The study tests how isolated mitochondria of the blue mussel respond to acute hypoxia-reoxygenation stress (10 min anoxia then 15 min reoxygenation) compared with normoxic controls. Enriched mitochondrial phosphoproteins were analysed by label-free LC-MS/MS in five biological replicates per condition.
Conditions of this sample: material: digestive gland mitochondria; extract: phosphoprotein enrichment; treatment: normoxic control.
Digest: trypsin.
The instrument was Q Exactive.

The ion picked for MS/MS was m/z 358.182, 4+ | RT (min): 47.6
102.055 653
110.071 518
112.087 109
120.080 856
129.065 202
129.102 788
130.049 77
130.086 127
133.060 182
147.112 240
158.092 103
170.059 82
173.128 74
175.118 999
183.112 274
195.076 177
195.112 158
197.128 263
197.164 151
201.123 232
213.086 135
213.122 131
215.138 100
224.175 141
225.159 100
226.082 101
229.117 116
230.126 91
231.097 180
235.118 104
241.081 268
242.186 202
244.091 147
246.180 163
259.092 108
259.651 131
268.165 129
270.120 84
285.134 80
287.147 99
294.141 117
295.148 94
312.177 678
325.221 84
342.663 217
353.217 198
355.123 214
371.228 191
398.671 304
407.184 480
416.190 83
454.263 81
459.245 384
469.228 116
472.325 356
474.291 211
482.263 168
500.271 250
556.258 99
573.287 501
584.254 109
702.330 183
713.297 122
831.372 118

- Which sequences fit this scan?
  KLEEVEENFHR, very strong, 99%

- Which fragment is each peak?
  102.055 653 imm(E)
110.071 518 imm(H)
112.087 109 imm(R-NH3)
120.080 856 imm(F)
129.065 202 none
129.102 788 none
130.049 77 none
130.086 127 none
133.060 182 none
147.112 240 none
158.092 103 y(1)-NH3
170.059 82 none
173.128 74 none
175.118 999 y(1)
183.112 274 none
195.076 177 none
195.112 158 none
197.128 263 none
197.164 151 none
201.123 232 internal EV-CO
213.086 135 none
213.122 131 none
215.138 100 none
224.175 141 b(2)-H2O
225.159 100 b(2)-NH3
226.082 101 internal EN-H2O
229.117 116 internal EV
230.126 91 y(3)++
231.097 180 internal EE-CO
235.118 104 none
241.081 268 internal EE-H2O
242.186 202 b(2)
244.091 147 internal EN
246.180 163 none
259.092 108 internal EE
259.651 131 none
268.165 129 none
270.120 84 none
285.134 80 internal FH
287.147 99 y(4)++
294.141 117 none
295.148 94 y(2)-NH3
312.177 678 y(2)
325.221 84 none
342.663 217 y(5)-H2O++
353.217 198 b(3)-H2O
355.123 214 none
371.228 191 b(3)
398.671 304 none
407.184 480 y(6)-H2O++
416.190 83 y(6)++
454.263 81 none
459.245 384 y(3)
469.228 116 none
472.325 356 none
474.291 211 none
482.263 168 b(4)-H2O
500.271 250 b(4)
556.258 99 y(4)-NH3
573.287 501 y(4)
584.254 109 none
702.330 183 y(5)
713.297 122 none
831.372 118 y(6)